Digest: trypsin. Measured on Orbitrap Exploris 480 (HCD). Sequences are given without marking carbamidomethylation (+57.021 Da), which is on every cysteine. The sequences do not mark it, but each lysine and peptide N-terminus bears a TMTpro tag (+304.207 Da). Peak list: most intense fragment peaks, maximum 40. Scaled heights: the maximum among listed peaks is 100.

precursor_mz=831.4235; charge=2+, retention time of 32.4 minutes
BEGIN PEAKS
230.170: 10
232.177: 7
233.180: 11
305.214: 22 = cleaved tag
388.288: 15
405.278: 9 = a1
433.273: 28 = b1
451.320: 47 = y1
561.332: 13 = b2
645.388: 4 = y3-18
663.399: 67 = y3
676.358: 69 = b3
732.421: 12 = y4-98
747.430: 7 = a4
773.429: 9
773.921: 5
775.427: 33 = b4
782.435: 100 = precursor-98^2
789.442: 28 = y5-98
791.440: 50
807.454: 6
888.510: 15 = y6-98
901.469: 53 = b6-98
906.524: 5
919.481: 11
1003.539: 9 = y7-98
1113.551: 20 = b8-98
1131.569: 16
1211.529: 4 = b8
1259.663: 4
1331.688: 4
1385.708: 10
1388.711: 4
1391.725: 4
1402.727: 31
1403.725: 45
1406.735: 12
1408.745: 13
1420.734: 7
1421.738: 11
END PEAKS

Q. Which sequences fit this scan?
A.
* QQDVGS[+79.9663]PDK, 99%